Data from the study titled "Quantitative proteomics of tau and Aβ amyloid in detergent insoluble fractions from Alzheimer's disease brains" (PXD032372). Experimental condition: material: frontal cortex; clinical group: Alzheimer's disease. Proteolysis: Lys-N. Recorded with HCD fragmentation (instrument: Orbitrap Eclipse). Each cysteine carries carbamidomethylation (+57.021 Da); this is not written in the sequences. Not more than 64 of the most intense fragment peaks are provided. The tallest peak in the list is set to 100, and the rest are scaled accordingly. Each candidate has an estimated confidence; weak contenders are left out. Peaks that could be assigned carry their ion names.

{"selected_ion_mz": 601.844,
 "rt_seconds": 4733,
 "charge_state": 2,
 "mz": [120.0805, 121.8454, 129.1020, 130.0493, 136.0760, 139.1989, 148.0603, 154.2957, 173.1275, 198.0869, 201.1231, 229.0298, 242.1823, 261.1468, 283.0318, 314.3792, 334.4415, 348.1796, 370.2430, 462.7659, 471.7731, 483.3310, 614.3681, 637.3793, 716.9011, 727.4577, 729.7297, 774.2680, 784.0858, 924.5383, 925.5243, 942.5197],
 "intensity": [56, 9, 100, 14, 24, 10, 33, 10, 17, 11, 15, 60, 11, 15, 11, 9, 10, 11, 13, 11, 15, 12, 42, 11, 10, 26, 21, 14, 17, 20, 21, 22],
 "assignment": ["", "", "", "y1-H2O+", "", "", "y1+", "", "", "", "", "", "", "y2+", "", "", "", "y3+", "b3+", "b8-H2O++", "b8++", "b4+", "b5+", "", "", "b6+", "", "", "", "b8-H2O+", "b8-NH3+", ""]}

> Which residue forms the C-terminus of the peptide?
The residue is glutamate (E).

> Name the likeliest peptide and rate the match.
KQLLMLQSLE
ID confidence: 99%

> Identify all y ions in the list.
y1, y2 and y3.